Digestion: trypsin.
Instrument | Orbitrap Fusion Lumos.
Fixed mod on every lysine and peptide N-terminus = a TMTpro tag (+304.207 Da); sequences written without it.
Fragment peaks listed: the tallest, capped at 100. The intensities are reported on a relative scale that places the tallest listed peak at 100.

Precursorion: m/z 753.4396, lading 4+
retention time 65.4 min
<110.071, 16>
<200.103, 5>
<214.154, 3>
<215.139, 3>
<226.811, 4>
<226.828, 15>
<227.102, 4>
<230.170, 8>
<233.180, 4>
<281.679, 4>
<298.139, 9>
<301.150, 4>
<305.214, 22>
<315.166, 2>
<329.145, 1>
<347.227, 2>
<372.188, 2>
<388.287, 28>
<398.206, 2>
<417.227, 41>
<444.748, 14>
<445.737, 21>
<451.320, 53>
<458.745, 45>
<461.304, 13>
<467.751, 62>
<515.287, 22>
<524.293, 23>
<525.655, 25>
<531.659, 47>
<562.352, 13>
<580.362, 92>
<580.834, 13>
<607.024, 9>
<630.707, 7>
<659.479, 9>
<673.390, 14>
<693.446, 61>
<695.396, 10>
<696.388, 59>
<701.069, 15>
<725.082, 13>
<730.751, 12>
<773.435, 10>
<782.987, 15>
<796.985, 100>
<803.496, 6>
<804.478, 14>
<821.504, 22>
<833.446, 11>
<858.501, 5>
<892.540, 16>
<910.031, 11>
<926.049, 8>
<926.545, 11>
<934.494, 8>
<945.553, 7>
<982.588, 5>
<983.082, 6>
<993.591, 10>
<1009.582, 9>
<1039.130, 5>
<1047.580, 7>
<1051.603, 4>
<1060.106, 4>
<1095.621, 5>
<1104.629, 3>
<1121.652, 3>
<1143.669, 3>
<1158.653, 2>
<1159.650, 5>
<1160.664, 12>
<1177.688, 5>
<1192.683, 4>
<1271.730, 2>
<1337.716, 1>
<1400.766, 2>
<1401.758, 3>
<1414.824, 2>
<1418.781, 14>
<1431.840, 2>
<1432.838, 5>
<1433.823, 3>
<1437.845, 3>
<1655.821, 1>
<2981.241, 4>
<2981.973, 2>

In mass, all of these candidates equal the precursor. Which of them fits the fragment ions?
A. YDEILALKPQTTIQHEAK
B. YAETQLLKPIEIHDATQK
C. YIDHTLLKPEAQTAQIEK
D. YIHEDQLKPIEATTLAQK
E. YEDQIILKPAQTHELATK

Option C: YIDHTLLKPEAQTAQIEK.

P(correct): 99%
Labelled peaks: 451.320 y1, 580.362 y2, 693.446 y3, 347.227 y3^2, 821.504 y4, 892.540 y5, 993.591 y6, 1121.652 y7, 1192.683 y8, 1418.781 y10, 926.049 y11^2, 982.588 y12^2, 1039.130 y13^2, 696.388 b3, 833.446 b4, 417.227 b4^2, 934.494 b5, 467.751 b5^2, 1047.580 b6, 524.293 b6^2, 1160.664 b7, 580.834 b7^2, 796.985 b8^2, 531.659 b8^3, 910.031 b10^2, 607.024 b10^3, 945.553 b11^2, 630.707 b11^3, 1009.582 b12^2, 673.390 b12^3, 1060.106 b13^2, 1095.621 b14^2, 730.751 b14^3, 1159.650 b15^2, 773.435 b15^3, 562.352 y2-H2O, 281.679 y2-H2O^2, 803.496 y4-H2O, 804.478 y4-NH3, 1104.629 y7-NH3, 1400.766 y10-H2O, 1401.758 y10-NH3, 458.745 b5-H2O^2, 515.287 b6-H2O^2, 200.103 internal-AQ, 215.139 internal-TL, 227.102 internal-PE, 298.139 internal-PEA, 301.150 internal-AQT, 329.145 internal-EAQ, 372.188 internal-AQTA, 659.479 internal-LLK, 110.071 imm(H), 305.214 whole tag, 926.545 y11^2+i, 983.082 y12^2+i